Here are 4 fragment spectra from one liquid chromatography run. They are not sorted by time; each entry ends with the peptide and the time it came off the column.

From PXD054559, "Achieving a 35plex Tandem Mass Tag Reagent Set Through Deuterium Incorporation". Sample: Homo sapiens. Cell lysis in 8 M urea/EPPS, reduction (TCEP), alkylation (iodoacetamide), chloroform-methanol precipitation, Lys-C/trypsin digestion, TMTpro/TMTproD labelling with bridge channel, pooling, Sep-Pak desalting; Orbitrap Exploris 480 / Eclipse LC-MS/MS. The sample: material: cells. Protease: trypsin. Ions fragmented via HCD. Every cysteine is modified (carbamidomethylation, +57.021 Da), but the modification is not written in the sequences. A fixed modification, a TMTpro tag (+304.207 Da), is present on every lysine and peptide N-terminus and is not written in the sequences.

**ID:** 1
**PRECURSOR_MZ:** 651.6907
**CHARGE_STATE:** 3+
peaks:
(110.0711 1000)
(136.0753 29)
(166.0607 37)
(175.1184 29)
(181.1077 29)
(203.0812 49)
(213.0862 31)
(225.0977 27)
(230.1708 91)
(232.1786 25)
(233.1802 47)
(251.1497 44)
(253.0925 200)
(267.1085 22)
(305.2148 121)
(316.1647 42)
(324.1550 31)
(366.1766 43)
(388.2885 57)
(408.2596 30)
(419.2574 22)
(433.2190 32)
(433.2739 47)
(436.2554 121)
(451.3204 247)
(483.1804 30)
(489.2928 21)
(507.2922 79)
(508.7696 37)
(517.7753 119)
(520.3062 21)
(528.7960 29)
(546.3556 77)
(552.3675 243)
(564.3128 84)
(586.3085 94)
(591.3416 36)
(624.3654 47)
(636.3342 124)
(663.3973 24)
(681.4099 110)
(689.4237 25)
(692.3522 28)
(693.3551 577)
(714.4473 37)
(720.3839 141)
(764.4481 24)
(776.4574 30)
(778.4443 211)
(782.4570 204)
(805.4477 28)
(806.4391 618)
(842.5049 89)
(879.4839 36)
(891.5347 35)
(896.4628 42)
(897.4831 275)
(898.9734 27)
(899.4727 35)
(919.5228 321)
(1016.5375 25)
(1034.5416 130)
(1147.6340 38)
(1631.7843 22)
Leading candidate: MAEGIIHDTETK [confident]
Peak identities: imm H (110.07), internal HD-CO (225.10), internal IH (251.15), internal HD (253.09), intact tag (305.21), internal IHD (366.18), a_1 (408.26), b_1 (436.26), y_1 (451.32), internal HDTE (483.18), b_2 (507.29), y_6-H2O 2+ (508.77), y_6 2+ (517.78), b_7 2+ (528.80), y_2 (552.37), b_8 2+ (586.31), b_3 (636.33), y_3-H2O (663.40), y_3 (681.41), b_10-H2O 2+ (692.35), b_4 (693.36), y_4-H2O (764.45), a_5 (778.44), y_4 (782.46), b_5 (806.44), a_6 (891.53), y_5 (897.48), b_6 (919.52), y_6-H2O (1016.54), y_6 (1034.54), y_7 (1147.63)
Recorded at 46.5 min

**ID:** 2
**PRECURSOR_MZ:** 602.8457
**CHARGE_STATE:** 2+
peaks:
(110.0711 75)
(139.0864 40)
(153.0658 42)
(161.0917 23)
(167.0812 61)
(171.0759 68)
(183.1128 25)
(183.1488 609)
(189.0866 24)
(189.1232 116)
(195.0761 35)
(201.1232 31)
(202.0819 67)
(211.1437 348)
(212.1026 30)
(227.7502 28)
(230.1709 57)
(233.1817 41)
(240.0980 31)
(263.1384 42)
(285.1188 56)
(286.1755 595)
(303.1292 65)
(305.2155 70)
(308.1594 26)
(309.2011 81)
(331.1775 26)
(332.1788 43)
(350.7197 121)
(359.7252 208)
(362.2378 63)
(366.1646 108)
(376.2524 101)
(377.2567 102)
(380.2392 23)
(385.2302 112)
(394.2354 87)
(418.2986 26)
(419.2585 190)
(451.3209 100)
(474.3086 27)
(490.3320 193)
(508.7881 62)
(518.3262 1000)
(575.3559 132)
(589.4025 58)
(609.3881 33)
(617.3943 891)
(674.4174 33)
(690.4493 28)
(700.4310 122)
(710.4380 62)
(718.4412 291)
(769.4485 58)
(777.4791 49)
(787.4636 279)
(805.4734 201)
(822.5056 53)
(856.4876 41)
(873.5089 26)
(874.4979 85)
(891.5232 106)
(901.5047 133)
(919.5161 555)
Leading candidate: GGVVTSNPLG [confident]
Peak identities: internal TS-CO (161.09), internal TS-H2O (171.08), internal VT-H2O (183.11), internal PL-CO (183.15), internal TS (189.09), y_2 (189.12), internal VT (201.12), internal SN (202.08), internal PL (211.14), internal NP (212.10), internal TSN-H2O (285.12), y_3 (286.18), internal TSN (303.13), intact tag (305.22), b_1 (362.24), b_2 (419.26), a_3 (490.33), b_3 (518.33), a_4 (589.40), b_4 (617.39), a_5 (690.45), b_5-H2O (700.43), b_5 (718.44), a_6 (777.48), b_6-H2O (787.46), b_6 (805.47), a_7 (891.52), b_7-H2O (901.50), b_7 (919.52)
Recorded at 42.6 min

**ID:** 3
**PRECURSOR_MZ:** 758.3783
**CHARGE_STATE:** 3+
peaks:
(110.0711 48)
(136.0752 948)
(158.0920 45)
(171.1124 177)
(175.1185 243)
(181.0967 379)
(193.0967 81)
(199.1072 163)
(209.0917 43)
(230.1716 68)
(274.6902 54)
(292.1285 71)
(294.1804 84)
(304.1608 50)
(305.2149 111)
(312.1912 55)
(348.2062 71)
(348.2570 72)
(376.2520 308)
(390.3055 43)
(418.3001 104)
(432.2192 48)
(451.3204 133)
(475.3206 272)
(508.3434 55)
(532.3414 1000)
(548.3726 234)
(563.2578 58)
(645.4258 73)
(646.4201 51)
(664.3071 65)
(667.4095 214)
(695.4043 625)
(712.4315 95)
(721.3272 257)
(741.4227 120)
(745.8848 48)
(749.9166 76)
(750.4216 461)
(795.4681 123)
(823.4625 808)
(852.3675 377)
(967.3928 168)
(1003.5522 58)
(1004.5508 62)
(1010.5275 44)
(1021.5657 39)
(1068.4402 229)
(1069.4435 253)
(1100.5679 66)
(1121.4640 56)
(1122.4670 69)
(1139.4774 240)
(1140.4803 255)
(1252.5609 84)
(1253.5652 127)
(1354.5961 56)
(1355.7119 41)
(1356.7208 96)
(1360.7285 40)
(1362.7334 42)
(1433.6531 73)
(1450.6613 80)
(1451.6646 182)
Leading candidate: AVGYQPTLATDMGTMQER [confident]
Peak identities: imm Y (136.08), y_1-NH3 (158.09), internal PT-CO (171.11), y_1 (175.12), internal PT-H2O (181.10), internal PT (199.11), internal YQ (292.13), internal PTL-H2O (294.18), y_2 (304.16), intact tag (305.21), internal PTL (312.19), a_1 (348.26), b_1 (376.25), y_3 (432.22), b_2 (475.32), b_3 (532.34), y_4 (563.26), y_5 (664.31), a_4 (667.41), b_4 (695.40), y_6 (721.33), a_5 (795.47), b_5 (823.46), y_7 (852.37), y_8 (967.39), b_7-H2O (1003.55), b_7-H2O 13C (1004.55), b_7 (1021.57), y_9 (1068.44), y_9 13C (1069.44), y_10-H2O (1121.46), y_10-H2O 13C (1122.47), y_10 (1139.48), y_10 13C (1140.48), y_11 (1252.56), y_11 13C (1253.57), y_13 (1450.66)
Recorded at 55.3 min

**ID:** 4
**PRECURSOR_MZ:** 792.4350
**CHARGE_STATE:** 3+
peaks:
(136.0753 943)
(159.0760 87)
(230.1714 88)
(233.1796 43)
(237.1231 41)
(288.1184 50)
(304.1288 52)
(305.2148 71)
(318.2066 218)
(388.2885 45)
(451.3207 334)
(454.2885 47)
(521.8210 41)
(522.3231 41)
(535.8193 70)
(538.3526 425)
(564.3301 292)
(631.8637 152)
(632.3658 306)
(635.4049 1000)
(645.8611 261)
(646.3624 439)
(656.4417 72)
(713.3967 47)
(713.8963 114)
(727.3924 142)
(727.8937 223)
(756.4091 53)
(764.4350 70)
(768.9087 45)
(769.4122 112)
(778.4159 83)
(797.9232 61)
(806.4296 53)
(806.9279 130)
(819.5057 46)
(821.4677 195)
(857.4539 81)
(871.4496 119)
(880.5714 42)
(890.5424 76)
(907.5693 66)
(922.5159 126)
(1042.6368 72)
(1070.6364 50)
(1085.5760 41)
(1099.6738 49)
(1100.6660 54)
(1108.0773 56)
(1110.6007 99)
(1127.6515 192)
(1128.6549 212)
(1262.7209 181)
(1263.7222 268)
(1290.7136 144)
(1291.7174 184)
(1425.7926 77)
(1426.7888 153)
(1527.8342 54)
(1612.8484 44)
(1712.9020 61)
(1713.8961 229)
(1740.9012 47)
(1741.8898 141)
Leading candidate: RVLYAYGYYTGEPSK [confident]
Peak identities: imm Y (136.08), internal TG (159.08), internal TGE (288.12), intact tag (305.21), y_3 2+ (318.21), y_1 (451.32), b_5 2+ (454.29), b_6 2+ (535.82), y_2 (538.35), b_7 2+ (564.33), y_3 (635.40), b_8 2+ (645.86), b_3-NH3 (656.44), b_9 2+ (727.39), b_9 2+ 13C (727.89), b_10-H2O 2+ (768.91), b_10-NH3 2+ (769.41), b_11 2+ (806.43), b_4-NH3 (819.51), y_5 (821.47), b_5-NH3 (890.54), b_5 (907.57), y_6 (922.52), a_6 (1042.64), b_6 (1070.64), y_7 (1085.58), b_7 (1127.65), b_7 13C (1128.65), a_8 (1262.72), a_8 13C (1263.72), b_8 (1290.71), b_8 13C (1291.72), a_12 (1712.90), b_12 (1740.90)
Recorded at 51.0 min